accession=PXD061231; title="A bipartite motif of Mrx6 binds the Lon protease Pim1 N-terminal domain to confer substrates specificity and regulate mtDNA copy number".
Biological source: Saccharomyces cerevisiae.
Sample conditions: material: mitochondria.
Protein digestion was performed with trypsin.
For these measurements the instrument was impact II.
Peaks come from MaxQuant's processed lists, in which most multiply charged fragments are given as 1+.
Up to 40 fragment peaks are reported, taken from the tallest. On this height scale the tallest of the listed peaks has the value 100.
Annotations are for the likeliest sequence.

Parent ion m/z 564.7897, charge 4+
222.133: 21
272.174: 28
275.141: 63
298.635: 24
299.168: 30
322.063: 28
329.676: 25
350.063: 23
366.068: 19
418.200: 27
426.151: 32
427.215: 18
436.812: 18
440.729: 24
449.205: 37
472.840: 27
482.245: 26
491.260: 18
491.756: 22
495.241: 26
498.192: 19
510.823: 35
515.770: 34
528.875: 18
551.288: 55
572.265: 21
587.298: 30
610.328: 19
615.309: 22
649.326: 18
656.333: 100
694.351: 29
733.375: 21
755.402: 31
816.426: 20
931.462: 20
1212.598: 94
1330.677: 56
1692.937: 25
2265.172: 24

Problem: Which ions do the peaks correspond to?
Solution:
- y2, 272.174
- y7, 816.426
- y8, 931.462
- y9++, 515.770
- y10++, 551.288
- y11++, 615.309
- y12, 1330.677
- y13++, 694.351
- b6, 656.333
- b7, 755.402
- y11-NH3, 1212.598

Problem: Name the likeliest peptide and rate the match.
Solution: REPTTAVNGTQAVDNNTSKPR - confident

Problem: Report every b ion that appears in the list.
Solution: b6 and b7.

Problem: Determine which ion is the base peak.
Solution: m/z 656.333 is assigned as b6, that is, the first 6 residues (REPTTA), charge 1+.

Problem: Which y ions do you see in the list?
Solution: y2, y7, y8, y9, y10, y11, y12 and y13.